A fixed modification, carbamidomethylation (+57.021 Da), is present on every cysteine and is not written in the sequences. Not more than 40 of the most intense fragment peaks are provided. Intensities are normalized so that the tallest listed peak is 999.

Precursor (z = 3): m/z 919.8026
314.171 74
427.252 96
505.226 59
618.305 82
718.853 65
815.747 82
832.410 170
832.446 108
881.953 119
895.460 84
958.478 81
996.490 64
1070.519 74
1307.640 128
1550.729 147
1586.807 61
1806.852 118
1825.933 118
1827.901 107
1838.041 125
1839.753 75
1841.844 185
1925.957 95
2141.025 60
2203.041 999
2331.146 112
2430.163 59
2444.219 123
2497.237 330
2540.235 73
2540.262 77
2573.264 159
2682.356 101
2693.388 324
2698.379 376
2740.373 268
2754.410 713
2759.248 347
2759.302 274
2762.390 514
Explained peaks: 505.226 -> y5; 618.305 -> y6 +I; 832.446 -> y8 +TI; 2203.041 -> y20; 2331.146 -> y21 +K; 2444.219 -> y22 +L; 2573.264 -> y23 +E; 314.171 -> b3 +AIE; 427.252 -> b4 +L; 1307.640 -> b12; 718.853 -> b13++ +Q(deam); 1550.729 -> b14 +N; 832.410 -> b15++ +L; 881.953 -> b16++ +V; 1925.957 -> b17 +Y; 2540.235 -> b23; 1825.933 -> y17-H2O
Ranking:
* AIELKPDM(ox)ANAHQ(deam)NLVYTIIGDDAK - 80%
* AIELKPDM(ox)ANAHQN(deam)LVYTIIGDDAK - 10%
* AIELKPDM(ox)AN(deam)AHQNLVYTIIGDDAK - 5%
Neutral mass: 2756.386 Da

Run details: Species of origin: Chryseobacterium nematophagum. The sample: material: culture supernatant (secreted proteins); time: overnight culture; extract: TCA precipitation. The sample was digested using trypsin. Spectra from timsTOF HT.